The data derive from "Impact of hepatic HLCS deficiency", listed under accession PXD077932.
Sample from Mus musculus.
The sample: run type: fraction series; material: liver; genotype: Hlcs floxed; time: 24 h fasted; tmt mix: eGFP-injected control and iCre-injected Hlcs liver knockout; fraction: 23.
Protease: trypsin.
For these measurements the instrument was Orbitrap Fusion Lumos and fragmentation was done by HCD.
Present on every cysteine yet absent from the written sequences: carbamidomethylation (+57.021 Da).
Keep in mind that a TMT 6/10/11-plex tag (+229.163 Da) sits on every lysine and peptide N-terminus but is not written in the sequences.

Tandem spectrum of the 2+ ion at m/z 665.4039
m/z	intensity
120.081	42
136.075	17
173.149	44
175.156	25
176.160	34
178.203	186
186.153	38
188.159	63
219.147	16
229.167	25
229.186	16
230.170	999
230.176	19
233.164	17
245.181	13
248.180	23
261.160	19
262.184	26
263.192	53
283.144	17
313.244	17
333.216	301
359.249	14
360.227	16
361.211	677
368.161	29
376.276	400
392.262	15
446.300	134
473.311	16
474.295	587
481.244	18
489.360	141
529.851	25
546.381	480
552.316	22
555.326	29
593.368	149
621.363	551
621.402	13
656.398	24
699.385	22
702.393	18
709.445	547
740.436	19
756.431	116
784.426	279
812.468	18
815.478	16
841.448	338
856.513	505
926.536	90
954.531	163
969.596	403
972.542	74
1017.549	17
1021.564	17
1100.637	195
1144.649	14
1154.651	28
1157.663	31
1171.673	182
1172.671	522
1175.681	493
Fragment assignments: y1 +K 376.276, y2 +L 489.360, y3 +G 546.381, y4 +Y 709.445, y5 +F 856.513, y6 +L 969.596, b1 +M 361.211, b2 +L 474.295, b3 +F 621.363, b4 +Y 784.426, b5 +G 841.448, b6 +L 954.531, y1-NH3 359.249, a1 333.216, a2 446.300, a3 593.368, a4 756.431, a6 926.536, p-H2O(2+) 656.398, int LF-CO 233.164, int LF 261.160, int FYG 368.161, int LFYG 481.244, Imm-F 120.081, Imm-Y 136.075, intact tag 230.170
First choice: MLFYGLK [0.99]
Monoisotopic mass: 1328.7932 Da; Mass error: +0.0 ppm; Intensity explained: 74%; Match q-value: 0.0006; Protein: Long-chain fatty acid transport protein 5 (Slc27a5, Q4LDG0); Position in protein: 96-102; Protein's organism: Mus musculus; Precursor neutral mass: 1328.793 Da; Order not fixed by the main ion series: none